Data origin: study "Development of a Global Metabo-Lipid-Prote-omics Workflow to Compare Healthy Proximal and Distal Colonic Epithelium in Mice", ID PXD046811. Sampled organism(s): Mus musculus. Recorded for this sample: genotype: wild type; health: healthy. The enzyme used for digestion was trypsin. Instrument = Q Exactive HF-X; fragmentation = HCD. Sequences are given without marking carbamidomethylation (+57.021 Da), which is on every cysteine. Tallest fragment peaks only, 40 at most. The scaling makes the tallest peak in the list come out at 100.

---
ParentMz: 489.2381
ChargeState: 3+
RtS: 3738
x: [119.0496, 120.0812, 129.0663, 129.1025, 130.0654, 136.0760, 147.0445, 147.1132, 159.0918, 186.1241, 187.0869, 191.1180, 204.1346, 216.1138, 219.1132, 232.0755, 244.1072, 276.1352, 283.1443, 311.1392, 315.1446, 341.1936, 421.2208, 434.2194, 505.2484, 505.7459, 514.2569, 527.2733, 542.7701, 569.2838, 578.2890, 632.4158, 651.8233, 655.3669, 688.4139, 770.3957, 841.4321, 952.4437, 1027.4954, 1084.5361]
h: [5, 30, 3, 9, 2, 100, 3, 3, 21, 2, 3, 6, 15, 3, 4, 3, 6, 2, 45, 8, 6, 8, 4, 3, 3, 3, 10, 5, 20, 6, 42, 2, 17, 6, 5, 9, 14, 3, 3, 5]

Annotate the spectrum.
* 120.0812 = imm. F
* 129.0663 = int(AG)
* 129.1025 = y1-H2O
* 136.0760 = imm. Y
* 147.1132 = y1
* 159.0918 = imm. W
* 186.1241 = y2-H2O
* 191.1180 = int(FA-CO)
* 204.1346 = y2
* 216.1138 = int(GW-CO)
* 219.1132 = int(FA)
* 244.1072 = int(GW)
* 276.1352 = int(FAG)
* 283.1443 = a2
* 311.1392 = b2
* 315.1446 = int(AGW)
* 341.1936 = y3
* 421.2208 = y7++
* 505.7459 = y8-NH3++
* 514.2569 = y8++
* 527.2733 = y4
* 542.7701 = y9++
* 569.2838 = y10-H2O++
* 578.2890 = y10++
* 651.8233 = y11++
* 655.3669 = y5
* 770.3957 = y6
* 841.4321 = y7
* 1084.5361 = y9

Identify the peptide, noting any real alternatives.
YFAGWADKWHGK
P(correct): 0.99

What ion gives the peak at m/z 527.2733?
m/z: 527.2733 | Ion: y4 | Description: the last 4 residues (WHGK), charge 1+